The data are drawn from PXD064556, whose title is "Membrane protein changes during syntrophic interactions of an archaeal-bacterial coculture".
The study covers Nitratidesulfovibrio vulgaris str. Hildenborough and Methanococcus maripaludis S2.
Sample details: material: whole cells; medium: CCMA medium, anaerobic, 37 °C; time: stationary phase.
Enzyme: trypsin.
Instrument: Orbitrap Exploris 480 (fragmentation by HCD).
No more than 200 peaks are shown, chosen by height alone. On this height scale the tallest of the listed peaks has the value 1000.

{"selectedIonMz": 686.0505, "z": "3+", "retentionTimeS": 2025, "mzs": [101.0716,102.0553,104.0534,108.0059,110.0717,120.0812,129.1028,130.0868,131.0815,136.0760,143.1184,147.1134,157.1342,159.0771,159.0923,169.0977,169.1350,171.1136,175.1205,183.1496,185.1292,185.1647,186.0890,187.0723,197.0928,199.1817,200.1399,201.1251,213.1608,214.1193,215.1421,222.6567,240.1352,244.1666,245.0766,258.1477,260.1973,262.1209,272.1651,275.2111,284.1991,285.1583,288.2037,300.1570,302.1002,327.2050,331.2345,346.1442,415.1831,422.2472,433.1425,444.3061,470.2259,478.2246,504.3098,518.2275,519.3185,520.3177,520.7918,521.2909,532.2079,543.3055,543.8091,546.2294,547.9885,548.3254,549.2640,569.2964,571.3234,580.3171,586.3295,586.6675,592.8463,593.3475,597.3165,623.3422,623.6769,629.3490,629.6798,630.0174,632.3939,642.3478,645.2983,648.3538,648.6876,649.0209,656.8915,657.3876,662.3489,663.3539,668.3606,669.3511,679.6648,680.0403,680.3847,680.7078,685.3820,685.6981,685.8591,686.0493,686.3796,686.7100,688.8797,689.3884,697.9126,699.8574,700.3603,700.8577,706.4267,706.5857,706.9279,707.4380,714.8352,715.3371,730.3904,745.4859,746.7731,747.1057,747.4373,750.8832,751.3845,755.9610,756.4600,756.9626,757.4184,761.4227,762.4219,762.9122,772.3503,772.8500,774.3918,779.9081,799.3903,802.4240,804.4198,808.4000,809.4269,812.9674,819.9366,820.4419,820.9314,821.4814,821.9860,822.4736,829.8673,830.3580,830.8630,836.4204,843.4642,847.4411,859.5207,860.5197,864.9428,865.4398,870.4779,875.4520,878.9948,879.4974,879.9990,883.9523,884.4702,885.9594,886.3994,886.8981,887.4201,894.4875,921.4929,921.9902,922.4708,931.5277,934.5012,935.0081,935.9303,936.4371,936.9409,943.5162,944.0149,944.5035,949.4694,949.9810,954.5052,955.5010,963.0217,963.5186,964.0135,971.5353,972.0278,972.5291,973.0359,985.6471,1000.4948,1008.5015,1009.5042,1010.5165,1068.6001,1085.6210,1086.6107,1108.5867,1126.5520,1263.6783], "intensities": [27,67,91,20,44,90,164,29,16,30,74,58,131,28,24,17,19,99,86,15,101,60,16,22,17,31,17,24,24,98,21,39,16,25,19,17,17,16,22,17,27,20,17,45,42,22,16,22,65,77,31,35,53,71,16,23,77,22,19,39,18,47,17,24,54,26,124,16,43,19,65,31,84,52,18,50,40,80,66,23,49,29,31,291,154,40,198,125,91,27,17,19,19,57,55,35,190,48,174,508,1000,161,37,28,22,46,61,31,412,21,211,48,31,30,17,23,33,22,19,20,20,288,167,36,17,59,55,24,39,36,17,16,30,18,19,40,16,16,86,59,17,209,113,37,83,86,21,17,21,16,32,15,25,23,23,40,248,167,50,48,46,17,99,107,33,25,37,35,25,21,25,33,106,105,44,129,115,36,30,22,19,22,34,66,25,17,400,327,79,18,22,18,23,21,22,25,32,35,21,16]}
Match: LGEDMVVKVIEINGDRIR
Assignment confidence: almost certain
Lower-ranked matches: n/a
Calculated mass: 2055.1147 Da
Mass error: +7.3 ppm
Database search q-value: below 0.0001
Protein: Polyribonucleotide nucleotidyltransferase (pnp, Q72ER6)
Position in protein: 674-691
Organism: Nitratidesulfovibrio vulgaris
Matched peaks:
175.1205 → y1 +R
288.2037 → y2 +I
444.3061 → y3 +R
222.6567 → y3^2
422.2472 → y7^2
1085.6210 → y9 +IE
543.3055 → y9^2
592.8463 → y10^2 +V
656.8915 → y11^2 +K
706.4267 → y12^2 +V
755.9610 → y13^2 +V
821.4814 → y14^2 +M
878.9948 → y15^2 +D
586.3295 → y15^3
943.5162 → y16^2 +E
629.3490 → y16^3
972.0278 → y17^2 +G
648.3538 → y17^3
171.1136 → b2 +LG
300.1570 → b3 +E
415.1831 → b4 +D
546.2294 → b5 +M
645.2983 → b6 +V
971.5353 → b9 +VKV
955.5010 → y8-NH3
697.9126 → y12-NH3^2
812.9674 → y14-NH3^2
870.4779 → y15-NH3^2
935.0081 → y16-NH3^2
963.0217 → y17-H2O^2
963.5186 → y17-NH3^2
954.5052 → b9-NH3
143.1184 → a2
272.1651 → a3
518.2275 → a5
680.0403 → precursor-H2O^3
686.0493 → precursor^3
159.0771 → int. GE-CO
185.1647 → int. VI-CO
187.0723 → int. GE
213.1608 → int. VI
245.0766 → int. ED
285.1583 → int. ING
302.1002 → int. GED
346.1442 → int. DMV
433.1425 → int. GEDM
102.0553 → imm. E
104.0534 → imm. M
543.8091 → y9^2 13C
586.6675 → y15^3 13C
593.3475 → y10^2 13C
629.6798 → y16^3 13C
630.0174 → y16^3 13C2
648.6876 → y17^3 13C
649.0209 → y17^3 13C2
657.3876 → y11^2 13C
686.3796 → precursor^3 13C
686.7100 → precursor^3 13C2
706.9279 → y12^2 13C
756.4600 → y13^2 13C
756.9626 → y13^2 13C2
821.9860 → y14^2 13C
879.4974 → y15^2 13C
879.9990 → y15^2 13C2
944.0149 → y16^2 13C
964.0135 → y17-NH3^2 13C
972.5291 → y17^2 13C
973.0359 → y17^2 13C2